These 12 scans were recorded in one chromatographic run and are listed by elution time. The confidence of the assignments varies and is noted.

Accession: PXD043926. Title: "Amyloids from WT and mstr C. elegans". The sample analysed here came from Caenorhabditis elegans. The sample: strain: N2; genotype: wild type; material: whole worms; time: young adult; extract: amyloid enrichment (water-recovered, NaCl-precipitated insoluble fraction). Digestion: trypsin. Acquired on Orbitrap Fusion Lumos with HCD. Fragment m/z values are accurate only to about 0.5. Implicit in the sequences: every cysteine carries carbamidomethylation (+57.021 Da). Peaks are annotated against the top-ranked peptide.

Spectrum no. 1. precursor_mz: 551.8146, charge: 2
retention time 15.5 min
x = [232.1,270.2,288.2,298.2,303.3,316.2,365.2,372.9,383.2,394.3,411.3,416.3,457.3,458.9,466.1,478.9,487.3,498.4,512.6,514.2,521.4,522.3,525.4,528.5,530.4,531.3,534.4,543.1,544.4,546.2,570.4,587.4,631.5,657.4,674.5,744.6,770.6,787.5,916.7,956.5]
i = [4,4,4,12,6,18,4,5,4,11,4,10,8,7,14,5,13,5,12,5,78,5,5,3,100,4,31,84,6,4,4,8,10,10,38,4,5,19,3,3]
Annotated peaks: {"parent-18^2+": 543.1, "y5": 674.5, "y6": 787.5, "b3": 316.2, "y8^2+": 487.3, "b3-18": 298.2, "y6^2+": 394.3, "y5-17": 657.4, "y3": 416.3, "y4": 587.4, "y7^2+": 458.9, "y2": 303.3, "y6-17": 770.6, "b4-18": 411.3, "a3": 288.2, "y4-17": 570.4, "y7": 916.7, "b8": 956.5}
Possible identities:
1. EGELSK[+43.0058]LRK: 90%
PTMs: carbamylation on K6; Matched intensity: 45%; Order taken from the database: none

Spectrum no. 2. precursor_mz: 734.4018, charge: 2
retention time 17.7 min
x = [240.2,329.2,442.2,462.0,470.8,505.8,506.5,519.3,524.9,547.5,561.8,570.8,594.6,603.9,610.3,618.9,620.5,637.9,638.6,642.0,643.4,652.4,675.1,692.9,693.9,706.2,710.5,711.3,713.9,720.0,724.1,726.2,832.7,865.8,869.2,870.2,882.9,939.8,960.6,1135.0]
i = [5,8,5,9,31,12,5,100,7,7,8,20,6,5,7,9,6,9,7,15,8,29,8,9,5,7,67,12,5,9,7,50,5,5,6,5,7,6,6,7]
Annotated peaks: no assignments
Possible identities: unassigned

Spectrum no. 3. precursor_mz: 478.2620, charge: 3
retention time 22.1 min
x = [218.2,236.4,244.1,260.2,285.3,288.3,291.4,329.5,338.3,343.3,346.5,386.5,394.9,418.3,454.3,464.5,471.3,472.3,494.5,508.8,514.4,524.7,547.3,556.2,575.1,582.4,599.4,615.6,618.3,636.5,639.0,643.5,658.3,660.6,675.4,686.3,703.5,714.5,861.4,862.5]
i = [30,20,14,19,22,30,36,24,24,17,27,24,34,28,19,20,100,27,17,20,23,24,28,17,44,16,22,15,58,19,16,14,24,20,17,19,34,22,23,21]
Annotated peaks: {"y4": 471.3, "y9^2+": 575.1, "y7^3+": 288.3, "y4 M+1": 472.3, "y8^2+": 524.7, "y7": 861.4, "y6": 714.5, "b2": 285.3, "y5": 599.4, "y10^2+": 660.6, "y4^2+": 236.4, "y4-17": 454.3}
Possible identities:
1. IK[+43.0058]TWFDQPARK: 85%
PTMs: carbamylation on K2; Matched intensity: 36%; Order taken from the database: P8-K11

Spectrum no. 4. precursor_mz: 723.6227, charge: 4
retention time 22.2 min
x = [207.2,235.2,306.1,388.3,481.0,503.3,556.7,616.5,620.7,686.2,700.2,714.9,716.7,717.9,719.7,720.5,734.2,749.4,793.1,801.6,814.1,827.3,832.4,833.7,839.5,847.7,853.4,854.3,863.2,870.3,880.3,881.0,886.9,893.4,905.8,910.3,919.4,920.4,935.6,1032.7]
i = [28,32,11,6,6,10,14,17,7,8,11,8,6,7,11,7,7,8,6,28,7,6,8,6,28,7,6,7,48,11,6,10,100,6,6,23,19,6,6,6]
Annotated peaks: {"y24^3+": 886.9, "y23^3+": 863.2, "b2": 235.2, "a2": 207.2, "y21^3+": 801.6, "y22^3+": 839.5, "y25^3+": 910.3, "y8": 919.4, "y5": 616.5, "b3": 306.1, "y4 or b10^2+": 503.3, "y7": 832.4, "y8 M+1": 920.4, "y3": 388.3}
Possible identities:
1. YAAALYSAGHKQNKLDQISTDLN[+0.9840]NVR: 80%
2. YAAALYSAGHKQNKLDQISTDLNN[+0.9840]VR: 15%
The fragments leave the site open.

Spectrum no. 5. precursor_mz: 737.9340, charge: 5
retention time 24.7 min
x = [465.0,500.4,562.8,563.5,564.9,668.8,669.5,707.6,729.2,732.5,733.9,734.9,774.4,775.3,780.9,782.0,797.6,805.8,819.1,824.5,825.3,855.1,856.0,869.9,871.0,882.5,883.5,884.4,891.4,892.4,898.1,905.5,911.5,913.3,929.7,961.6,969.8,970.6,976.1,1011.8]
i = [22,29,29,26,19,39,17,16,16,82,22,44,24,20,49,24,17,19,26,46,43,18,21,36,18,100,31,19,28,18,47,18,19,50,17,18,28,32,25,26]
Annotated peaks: {"y7": 882.5, "b21^3+": 780.9, "y24^3+ or b24^3+": 898.1, "b22^3+": 824.5, "b11^2+": 668.8, "b15^2+": 869.9, "y7 M+1": 883.5, "b9^2+": 562.8, "b17^2+": 969.8, "b16^2+": 905.5}
Possible identities:
1. QRPREEQAEPDGTDEAEKASN[+0.9840]MYGIGCEEFLK: 80%

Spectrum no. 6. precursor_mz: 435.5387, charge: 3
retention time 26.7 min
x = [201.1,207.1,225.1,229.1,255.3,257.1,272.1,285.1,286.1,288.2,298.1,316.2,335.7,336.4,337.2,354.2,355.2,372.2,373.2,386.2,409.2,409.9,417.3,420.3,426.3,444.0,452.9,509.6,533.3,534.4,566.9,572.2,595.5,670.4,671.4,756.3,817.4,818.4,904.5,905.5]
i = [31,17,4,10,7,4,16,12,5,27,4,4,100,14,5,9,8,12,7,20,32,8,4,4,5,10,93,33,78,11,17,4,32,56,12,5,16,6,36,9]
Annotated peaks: {"y5^2+": 335.7, "y7^2+": 452.9, "y4": 533.3, "y5": 670.4, "y7": 904.5, "y8^2+": 509.6, "y6^2+": 409.2, "y10^2+": 595.5, "b4^2+": 201.1, "b3": 288.2, "y3": 386.2, "y9^2+": 566.9, "y2": 272.1, "y6": 817.4, "y5 M+1": 671.4, "y4 M+1": 534.4, "y7 M+1": 905.5, "y6 M+1": 818.4}
Possible identities:
1. N[+0.9840]GDISFHFNPR: 90%
PTMs: deamidation on N1; Matched intensity: 80%; Order taken from the database: P10-R11

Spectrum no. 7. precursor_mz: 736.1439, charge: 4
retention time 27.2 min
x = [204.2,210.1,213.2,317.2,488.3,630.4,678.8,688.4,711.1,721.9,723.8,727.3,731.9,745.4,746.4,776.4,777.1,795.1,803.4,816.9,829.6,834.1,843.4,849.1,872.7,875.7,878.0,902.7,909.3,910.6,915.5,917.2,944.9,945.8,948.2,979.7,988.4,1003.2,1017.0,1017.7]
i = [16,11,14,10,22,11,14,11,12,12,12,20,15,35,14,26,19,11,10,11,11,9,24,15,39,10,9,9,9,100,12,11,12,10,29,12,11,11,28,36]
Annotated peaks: {"y25^3+": 910.6, "y24^3+": 872.7, "y8": 745.4, "b18^2+": 1017.0, "y2": 204.2, "y23^3+": 849.1, "b2": 213.2, "y8 M+1": 746.4, "b16^2+": 944.9, "b17-18^2+": 979.7, "y7": 688.4, "b24^3+": 875.7, "y3": 317.2, "b14-18^2+": 834.1}
Possible identities:
1. VLIAHRPPEREIWSFGSGYGGNSLLGK as its M+1 isotope: 99%
PTMs: none; Matched intensity: 46%; Order taken from the database: V1-L2, H5-G16, S17-G18, G21-L24, G26-K27

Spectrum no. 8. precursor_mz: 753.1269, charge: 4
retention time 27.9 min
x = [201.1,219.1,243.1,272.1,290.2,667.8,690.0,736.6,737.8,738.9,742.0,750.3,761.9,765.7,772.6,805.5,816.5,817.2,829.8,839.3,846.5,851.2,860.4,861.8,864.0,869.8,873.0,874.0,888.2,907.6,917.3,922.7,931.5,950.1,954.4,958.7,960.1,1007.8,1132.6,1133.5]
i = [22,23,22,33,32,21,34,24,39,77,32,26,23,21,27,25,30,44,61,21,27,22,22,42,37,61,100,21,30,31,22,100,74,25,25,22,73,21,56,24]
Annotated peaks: {"y18^2+ or b28^3+": 922.7, "y29^3+": 960.1, "y26^3+": 869.8, "y16^2+ or y9": 829.8, "y12": 1132.6, "b3-18": 272.1, "b3": 290.2, "y27^3+": 907.6, "y8": 772.6, "y12 M+1": 1133.5, "b2": 219.1, "b2-18": 201.1}
Possible identities:
1. MSAIGSGSYHSSKGWQVISDTGTSLIGGPK as its M+1 isotope: 90%
PTMs: none; Matched intensity: 37%; Order taken from the database: G5-I18, S19-G22, T23-K30

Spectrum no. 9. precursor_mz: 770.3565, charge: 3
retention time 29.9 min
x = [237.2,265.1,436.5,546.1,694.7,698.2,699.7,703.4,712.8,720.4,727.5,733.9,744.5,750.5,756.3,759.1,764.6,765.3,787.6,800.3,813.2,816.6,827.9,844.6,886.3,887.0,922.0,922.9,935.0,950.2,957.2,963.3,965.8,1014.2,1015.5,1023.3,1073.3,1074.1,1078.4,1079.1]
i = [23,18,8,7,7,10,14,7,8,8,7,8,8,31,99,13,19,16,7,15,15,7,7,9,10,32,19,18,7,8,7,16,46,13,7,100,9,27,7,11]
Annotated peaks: {"y16^2+": 1023.3, "y11^2+": 756.3, "y15^2+": 965.8, "a2": 237.2, "y14^2+": 922.0, "parent-18^3+": 764.6, "b2": 265.1, "y7": 963.3, "y12^2+": 813.2, "y6": 800.3, "y16-18^2+": 1014.2, "y13^2+": 886.3, "y17^2+": 1073.3, "y8": 1078.4}
Possible identities:
1. YTDSAFNRYLN[+0.9840]YTYTPYR: 90%
2. YTDSAFN[+0.9840]RYLNYTYTPYR: 5%
The fragments leave the site open.
PTMs: deamidation on N11; Matched intensity: 58%; Order taken from the database: R8-L10, T13-R18

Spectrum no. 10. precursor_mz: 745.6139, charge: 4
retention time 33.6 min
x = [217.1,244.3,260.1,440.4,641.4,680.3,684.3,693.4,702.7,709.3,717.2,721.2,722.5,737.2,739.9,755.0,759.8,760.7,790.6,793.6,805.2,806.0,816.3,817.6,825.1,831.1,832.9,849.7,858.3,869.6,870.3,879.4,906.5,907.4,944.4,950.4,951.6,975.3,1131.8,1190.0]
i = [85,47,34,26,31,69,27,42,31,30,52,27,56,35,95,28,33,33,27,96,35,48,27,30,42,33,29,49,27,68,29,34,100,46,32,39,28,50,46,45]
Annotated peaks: {"y21^3+": 793.6, "a2": 217.1, "y23^3+": 869.6, "y17^2+": 975.3, "y20^2+": 1131.8, "y21^2+": 1190.0, "y18^3+": 693.4, "y7": 950.4, "y6": 879.4, "y13^2+": 759.8, "y7 M+1": 951.6, "y20^3+": 755.0, "y3 or y6^2+": 440.4}
Possible identities:
1. LMQDLDDAQSDVEKAAAQVAFYEKHR as its M+1 isotope: 90%
PTMs: none; Matched intensity: 36%; Order taken from the database: L1-Q3, D4-L5, D7-A8, S10-E13, K14-V19, F21-R26

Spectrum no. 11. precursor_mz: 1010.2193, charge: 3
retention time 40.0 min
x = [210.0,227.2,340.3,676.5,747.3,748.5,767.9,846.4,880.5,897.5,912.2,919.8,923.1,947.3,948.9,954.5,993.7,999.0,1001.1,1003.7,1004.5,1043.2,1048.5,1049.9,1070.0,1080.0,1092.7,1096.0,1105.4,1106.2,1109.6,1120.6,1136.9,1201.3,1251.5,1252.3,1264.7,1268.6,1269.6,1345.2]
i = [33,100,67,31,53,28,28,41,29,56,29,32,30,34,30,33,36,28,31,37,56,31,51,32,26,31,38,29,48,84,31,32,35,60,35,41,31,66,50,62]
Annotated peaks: {"b2": 227.2, "b3": 340.3, "y12": 1268.6, "y22^2+": 1201.3, "y7": 747.3, "y10": 1048.5, "y12 M+1": 1269.6, "y11": 1105.4, "y8": 846.4, "y21^2+": 1136.9, "y23^2+": 1251.5, "y9": 947.3, "y17^2+": 919.8, "y6": 676.5, "b15^2+": 880.5, "y7 M+1": 748.5}
Possible identities:
1. LIIWTESAFKKLDTIYGTTVANSSQLK as its M+1 isotope: 99%
PTMs: none; Matched intensity: 46%; Order taken from the database: S7-K10, K11-I15, N22-K27

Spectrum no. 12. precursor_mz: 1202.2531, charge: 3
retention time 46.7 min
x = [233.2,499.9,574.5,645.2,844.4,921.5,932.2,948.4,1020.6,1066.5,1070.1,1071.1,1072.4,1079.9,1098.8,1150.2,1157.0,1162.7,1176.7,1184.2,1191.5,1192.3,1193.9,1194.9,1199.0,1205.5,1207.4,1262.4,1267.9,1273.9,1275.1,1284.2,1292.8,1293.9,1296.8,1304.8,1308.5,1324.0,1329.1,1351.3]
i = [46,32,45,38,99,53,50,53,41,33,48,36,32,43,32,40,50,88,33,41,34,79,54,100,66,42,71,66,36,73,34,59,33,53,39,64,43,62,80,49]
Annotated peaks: {"y7": 844.4, "y25^2+": 1329.1, "y22^2+": 1207.4, "b9": 948.4, "y24^2+": 1293.9, "a2": 233.2, "y21^2+": 1150.2, "b12": 1191.5}
Possible identities:
1. LFASDTANQAATN[+0.9840]AVQIFGGAGFNTEYPAEKLMR: 35%
2. LFASDTANQAATNAVQIFGGAGFN[+0.9840]TEYPAEKLMR: 5%
The fragments leave the site open.